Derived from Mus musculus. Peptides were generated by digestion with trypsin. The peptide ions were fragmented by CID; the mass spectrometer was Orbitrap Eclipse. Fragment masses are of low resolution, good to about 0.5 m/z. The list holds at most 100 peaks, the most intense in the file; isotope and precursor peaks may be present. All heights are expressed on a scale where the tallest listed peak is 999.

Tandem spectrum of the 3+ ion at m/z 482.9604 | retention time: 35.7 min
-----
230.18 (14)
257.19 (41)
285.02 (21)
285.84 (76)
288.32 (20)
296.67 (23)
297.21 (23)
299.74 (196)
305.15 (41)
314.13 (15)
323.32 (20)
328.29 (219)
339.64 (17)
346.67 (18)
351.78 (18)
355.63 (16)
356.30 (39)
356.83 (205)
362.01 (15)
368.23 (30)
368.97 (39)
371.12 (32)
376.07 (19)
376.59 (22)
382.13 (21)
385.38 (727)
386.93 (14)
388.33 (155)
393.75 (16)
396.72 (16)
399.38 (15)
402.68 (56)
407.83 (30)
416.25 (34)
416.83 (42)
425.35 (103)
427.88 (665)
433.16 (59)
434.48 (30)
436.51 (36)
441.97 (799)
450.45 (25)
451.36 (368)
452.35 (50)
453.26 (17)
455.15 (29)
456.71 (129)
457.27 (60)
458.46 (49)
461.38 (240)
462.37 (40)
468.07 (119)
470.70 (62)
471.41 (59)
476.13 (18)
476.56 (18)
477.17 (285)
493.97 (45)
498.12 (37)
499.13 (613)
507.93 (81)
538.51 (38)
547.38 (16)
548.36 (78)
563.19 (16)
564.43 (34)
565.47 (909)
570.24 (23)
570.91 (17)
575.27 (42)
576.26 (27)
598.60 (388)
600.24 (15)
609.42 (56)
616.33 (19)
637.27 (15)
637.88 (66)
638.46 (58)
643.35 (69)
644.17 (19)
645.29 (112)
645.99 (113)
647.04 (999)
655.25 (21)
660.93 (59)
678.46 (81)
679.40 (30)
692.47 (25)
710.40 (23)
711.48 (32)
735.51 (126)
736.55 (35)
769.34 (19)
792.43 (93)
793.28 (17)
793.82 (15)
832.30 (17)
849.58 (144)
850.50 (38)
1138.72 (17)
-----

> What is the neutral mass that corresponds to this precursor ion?
With 1.00728 as the proton mass, (m/z − 1.00728) × 3 = 1445.859 Da.

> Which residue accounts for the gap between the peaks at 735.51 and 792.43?
That is a gap of 56.92, so it matches glycine (G) (residue mass 57.02).

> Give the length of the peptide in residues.
9 residues.

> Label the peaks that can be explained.
y1	451.36
y2	565.47
y3	678.46
y4	735.51
y5	792.43
y6	849.58
y6^2+	425.35
y7^2+	493.97
b2	461.38
b3	598.60
b3^2+	299.74
b4^2+	328.29
b5^2+	356.83
b6^2+	385.38
b7^2+	441.97
b8^2+	499.13
y2-17	548.36
prec-18^3+	477.17
y1 iso1	452.35
b2 iso1	462.37
y3 iso1	679.40
y4 iso1	736.55
y5 iso1	793.28
y6 iso1	850.50

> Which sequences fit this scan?
[+304.2071]-GVHGGGLNK[+304.2071] (confidence 0.99)

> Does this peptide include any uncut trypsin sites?
No missed cleavages.

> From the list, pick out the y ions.
y1, y2, y3, y4, y5, y6 and y7.

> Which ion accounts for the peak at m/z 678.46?
m/z: 678.46 | Ion: y3 | Description: the last 3 residues (LNK), charge 1+